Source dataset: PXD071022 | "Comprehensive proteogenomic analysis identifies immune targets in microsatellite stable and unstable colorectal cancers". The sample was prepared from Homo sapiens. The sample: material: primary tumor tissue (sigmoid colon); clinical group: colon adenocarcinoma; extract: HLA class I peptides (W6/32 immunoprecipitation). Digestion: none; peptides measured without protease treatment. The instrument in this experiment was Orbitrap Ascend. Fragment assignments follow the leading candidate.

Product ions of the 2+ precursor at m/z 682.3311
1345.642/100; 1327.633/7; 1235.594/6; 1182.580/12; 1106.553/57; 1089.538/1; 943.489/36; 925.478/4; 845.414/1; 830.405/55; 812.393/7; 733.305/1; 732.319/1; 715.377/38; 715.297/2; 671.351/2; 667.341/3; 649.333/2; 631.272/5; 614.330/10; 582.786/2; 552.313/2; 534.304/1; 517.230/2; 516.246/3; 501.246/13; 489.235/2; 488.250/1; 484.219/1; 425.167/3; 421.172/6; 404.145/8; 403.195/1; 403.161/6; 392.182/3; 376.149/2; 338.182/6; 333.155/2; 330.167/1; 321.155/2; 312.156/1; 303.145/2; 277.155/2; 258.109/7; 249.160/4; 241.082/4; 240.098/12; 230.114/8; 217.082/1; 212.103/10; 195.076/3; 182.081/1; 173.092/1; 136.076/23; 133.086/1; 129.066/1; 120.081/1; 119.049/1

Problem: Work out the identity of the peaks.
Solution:
182.081 → y1
338.182 → y2
501.246 → y3
614.330 → y4
715.377 → y5
830.405 → y6
943.489 → y7
1106.553 → y8
1235.594 → y9
258.109 → b2
421.172 → b3
1182.580 → b9
321.155 → y2-NH3
484.219 → y3-NH3
812.393 → y6-H2O
925.478 → y7-H2O
240.098 → b2-H2O
241.082 → b2-NH3
403.161 → b3-H2O
404.145 → b3-NH3
516.246 → b4-H2O
517.230 → b4-NH3
631.272 → b5-H2O
732.319 → b6-H2O
733.305 → b6-NH3
582.786 → b9-H2O 2+
230.114 → a2
217.082 → int. DT
249.160 → int. YL-CO
277.155 → int. YL
312.156 → int. LDT-H2O
330.167 → int. LDT
392.182 → int. YLD
534.304 → int. TLYR
136.076 → imm(Y)

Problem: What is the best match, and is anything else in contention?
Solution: QEYLDTLYRY
Certainty: very high
Also possible: none in contention